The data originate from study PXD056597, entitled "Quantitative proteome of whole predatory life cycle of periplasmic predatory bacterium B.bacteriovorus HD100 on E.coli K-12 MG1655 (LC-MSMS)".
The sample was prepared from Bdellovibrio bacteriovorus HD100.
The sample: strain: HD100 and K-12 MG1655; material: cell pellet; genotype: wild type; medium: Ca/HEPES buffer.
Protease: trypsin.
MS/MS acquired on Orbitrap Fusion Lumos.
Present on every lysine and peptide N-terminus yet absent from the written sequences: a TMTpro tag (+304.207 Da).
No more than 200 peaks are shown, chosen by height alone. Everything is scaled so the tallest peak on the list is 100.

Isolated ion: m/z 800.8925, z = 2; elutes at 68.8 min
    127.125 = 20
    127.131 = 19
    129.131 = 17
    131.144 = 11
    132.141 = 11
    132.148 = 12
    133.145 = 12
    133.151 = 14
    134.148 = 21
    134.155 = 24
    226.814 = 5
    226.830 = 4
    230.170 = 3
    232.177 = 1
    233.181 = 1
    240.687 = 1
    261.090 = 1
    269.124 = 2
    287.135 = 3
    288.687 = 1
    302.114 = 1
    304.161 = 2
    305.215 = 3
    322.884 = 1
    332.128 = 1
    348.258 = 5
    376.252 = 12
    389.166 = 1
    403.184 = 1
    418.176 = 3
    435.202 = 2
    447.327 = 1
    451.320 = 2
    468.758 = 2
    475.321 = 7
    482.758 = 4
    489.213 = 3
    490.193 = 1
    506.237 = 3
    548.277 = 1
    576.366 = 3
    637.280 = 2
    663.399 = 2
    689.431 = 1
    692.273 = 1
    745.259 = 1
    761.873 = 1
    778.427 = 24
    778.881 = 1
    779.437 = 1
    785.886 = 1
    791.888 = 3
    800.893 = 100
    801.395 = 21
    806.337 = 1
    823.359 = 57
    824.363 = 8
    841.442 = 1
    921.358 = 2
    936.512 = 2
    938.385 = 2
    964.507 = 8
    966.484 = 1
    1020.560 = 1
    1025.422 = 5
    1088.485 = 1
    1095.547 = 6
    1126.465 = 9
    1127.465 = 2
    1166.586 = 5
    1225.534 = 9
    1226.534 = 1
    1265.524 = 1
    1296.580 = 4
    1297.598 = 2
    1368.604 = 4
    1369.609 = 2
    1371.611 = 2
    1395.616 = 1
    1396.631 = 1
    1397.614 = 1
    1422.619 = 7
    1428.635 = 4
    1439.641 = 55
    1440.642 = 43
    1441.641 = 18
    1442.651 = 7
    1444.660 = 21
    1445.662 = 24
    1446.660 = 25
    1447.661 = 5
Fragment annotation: 800.893 parent^2; 823.359 y(6); 778.427 b(5); 134.155 reporter ion; 801.395 parent^2 M+1; 134.148 reporter ion; 127.125 reporter ion; 127.131 reporter ion; 129.131 reporter ion; 133.151 reporter ion; 132.148 reporter ion; 133.145 reporter ion; 376.252 b(1); 132.141 reporter ion; 131.144 reporter ion; 1126.465 y(9); 1225.534 y(10); 964.507 b(6); 824.363 y(6) M+1; 475.321 b(2); 1095.547 b(7); 1025.422 y(8); 348.258 a(1); 1166.586 b(8); 506.237 y(4); 576.366 b(3); 489.213 y(4)-17; 287.135 y(2)-17; 418.176 y(3)-17; 791.888 parent-18^2; 305.215 whole tag; 938.385 y(7); 1127.465 y(9) M+1; 637.280 y(5); 936.512 a(6); 435.202 y(3); 304.161 y(2); 663.399 b(4); 921.358 y(7)-17; 1226.534 y(10) M+1; 806.337 y(6)-17; 779.437 b(5) M+1; 389.166 int WMA; 261.090 int ME; 332.128 int AME; 447.327 a(2); 403.184 int VTSD; 490.193 int TSDW; 302.114 int DW
First choice: AVTSDWMAMER (firm, 99%)
Mods: only the fixed ones
Calculated monoisotopic mass: 1599.7710 Da
Cleavages seen: 9 of 10
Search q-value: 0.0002
Order not fixed by the main ion series: E10-R11